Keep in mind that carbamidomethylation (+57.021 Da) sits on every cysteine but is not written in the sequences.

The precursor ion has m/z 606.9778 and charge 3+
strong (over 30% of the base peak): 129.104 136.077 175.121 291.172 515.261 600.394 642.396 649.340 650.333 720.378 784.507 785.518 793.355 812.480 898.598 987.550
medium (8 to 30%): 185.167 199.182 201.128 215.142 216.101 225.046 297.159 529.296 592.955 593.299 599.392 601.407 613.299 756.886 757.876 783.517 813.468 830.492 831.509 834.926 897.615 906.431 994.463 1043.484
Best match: LGPVDMLVNCAGMAVSGK - 0.90
PTMs: only the fixed ones
Molecular formula: C76H131N21O24S3
Precursor mass error: +15.3 ppm
Explained intensity: 19%
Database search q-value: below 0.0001
Precursor neutral mass: 1817.912 Da
Order taken from the database: L1-M6, L7-V8, N9-C10, G12-V15, S16-K18
Peak labels: 129.10 -> y1-H2O; 291.17 -> y3; 613.30 -> b6; 649.34 -> y7; 720.38 -> y8; 994.46 -> y10

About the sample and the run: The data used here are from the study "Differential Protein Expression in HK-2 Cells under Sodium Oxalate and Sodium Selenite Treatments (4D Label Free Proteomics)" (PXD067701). Source organism: Homo sapiens. Experimental condition: strain: HK-2; material: cells. Digestion was done with trypsin. Run on Q Exactive, fragmented with HCD.